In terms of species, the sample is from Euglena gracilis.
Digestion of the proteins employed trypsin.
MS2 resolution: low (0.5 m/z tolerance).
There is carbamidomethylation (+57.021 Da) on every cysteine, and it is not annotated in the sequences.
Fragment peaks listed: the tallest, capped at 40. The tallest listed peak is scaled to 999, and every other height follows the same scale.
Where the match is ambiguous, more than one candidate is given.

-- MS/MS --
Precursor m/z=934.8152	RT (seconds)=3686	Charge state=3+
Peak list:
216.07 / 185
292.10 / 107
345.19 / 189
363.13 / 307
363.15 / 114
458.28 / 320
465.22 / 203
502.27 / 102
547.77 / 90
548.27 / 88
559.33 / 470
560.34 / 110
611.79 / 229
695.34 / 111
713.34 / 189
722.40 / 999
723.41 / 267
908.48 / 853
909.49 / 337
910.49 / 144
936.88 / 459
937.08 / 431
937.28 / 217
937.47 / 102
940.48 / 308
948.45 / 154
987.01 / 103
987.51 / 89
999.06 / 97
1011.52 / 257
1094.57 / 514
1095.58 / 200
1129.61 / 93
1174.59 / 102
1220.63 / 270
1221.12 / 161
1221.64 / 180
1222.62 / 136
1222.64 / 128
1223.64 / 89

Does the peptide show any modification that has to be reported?
No modification to report.

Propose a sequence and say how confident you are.
SQFPGPVNIAYSGVYQWWYTIGLR 0.90

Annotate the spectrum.
345.19 y3, 458.28 y4, 559.33 y5, 722.40 y6, 908.48 y7, 1094.57 y8, 547.77 y8²⁺, 1222.62 y9, 611.79 y9²⁺, 216.07 b2, 363.13 b3, 713.34 b7, 940.48 b9, 1011.52 b10, 1174.59 b11, 948.45 b17²⁺, 695.34 b7-H2O, 1220.63 y21²⁺ or b21-H2O²⁺, 560.34 y5 M+1, 723.41 y6 M+1, 909.49 y7 M+1, 1095.58 y8 M+1